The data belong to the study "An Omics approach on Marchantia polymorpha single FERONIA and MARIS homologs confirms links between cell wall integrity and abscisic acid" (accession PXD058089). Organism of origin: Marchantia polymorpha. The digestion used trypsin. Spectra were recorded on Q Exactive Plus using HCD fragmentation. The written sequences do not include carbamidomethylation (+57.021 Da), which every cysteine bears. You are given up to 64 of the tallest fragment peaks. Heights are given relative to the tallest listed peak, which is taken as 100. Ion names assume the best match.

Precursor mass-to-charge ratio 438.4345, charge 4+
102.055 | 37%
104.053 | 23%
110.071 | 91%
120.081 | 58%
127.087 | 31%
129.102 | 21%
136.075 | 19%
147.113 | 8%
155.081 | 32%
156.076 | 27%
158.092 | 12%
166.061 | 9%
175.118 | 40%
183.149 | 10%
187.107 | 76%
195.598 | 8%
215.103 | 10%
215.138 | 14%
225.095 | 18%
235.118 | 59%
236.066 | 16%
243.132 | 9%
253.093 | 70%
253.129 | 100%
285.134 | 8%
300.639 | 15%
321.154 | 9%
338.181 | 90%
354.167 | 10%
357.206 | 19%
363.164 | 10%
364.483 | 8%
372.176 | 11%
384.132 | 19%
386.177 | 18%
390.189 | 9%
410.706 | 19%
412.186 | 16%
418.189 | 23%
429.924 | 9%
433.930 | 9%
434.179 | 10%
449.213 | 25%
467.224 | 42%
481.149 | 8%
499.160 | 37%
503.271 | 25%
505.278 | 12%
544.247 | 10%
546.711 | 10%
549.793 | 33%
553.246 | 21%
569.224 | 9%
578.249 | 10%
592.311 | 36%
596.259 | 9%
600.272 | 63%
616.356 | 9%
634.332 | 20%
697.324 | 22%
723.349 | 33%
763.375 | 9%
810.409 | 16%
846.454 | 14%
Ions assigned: 102.055 -> imm E; 104.053 -> imm M; 110.071 -> imm H; 120.081 -> imm F; 136.075 -> imm Y; 158.092 -> y1-NH3+; 175.118 -> y1+; 225.095 -> a2+; 253.093 -> b2+; 285.134 -> internal-FH; 321.154 -> y2-NH3+; 338.181 -> y2+; 384.132 -> b3+; 418.189 -> y9+++; 433.930 -> precursor-H2O++++; 434.179 -> precursor-NH3++++; 449.213 -> y3-H2O+; 467.224 -> y3+; 481.149 -> b4-H2O+; 499.160 -> b4+; 544.247 -> y8-H2O++; 553.246 -> y8++; 569.224 -> b9-H2O++; 578.249 -> y4-H2O+; 596.259 -> y4+
Best hit: DHMDFHKDEEEYR
Estimated confidence: 99%
Modified residues: none | Chemical formula: C74H103N21O27S | Calculated monoisotopic mass: 1749.7053 Da | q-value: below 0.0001 | Residues whose order the peaks leave open: D1-H2, H6-E9